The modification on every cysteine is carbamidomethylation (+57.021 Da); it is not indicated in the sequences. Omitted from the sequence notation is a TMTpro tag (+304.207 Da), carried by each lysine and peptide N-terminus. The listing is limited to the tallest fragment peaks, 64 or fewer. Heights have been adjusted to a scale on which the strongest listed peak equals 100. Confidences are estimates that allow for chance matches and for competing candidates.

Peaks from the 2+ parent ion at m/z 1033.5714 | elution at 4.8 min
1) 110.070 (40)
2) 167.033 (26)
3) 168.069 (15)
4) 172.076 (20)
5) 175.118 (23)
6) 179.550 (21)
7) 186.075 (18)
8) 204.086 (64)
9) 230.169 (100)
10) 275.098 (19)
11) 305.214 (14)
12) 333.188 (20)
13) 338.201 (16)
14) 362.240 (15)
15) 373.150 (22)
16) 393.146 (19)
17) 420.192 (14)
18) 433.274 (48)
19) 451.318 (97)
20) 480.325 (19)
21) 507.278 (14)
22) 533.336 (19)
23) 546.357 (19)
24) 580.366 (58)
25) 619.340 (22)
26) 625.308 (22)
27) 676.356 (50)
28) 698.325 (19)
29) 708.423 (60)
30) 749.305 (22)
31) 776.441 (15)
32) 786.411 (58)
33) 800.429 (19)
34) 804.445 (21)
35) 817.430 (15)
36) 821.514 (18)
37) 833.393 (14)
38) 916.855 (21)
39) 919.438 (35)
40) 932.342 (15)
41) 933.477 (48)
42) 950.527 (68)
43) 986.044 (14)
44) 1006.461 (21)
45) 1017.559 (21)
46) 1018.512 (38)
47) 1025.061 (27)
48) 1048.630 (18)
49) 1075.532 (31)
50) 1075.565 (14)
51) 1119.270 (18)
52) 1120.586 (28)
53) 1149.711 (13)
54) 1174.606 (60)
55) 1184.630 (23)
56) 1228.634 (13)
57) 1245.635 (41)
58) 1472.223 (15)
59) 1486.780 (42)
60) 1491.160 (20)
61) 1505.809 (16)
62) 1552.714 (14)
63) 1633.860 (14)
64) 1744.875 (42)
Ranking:
* QNENEVGVAIQEK (confidence 99%)
Molecular formula: C76[13C]14H150N20[15N]4O30
Theoretical neutral mass: 2065.1301 Da
Protein: Aldo-keto reductase family 1 member B1 (AKR1B1, P15121)
Residues: 50-62
Taxon: Homo sapiens
Measured neutral mass: 2065.128 Da
Ion assignments:
tag ion	305.214
b1	433.274
y1	451.318
y2	580.366
b3	676.356
y3	708.423
y12^2	817.430
y4	821.514
b5	919.438
b6	1018.512
p-17^2	1025.061
y7	1048.630
b7	1075.532
b8	1174.606
b9-17	1228.634
b9	1245.635
b11	1486.780
y12	1633.860

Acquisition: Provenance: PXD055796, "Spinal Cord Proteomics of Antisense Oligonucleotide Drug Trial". Species sampled: Homo sapiens. Recorded for this sample: run type: fraction series; material: spinal cord tissue; extract: high-pH reversed-phase peptide fraction; fraction: 54. Protein cleavage by trypsin. The measurements used Orbitrap Astral as the mass spectrometer and HCD for fragmentation.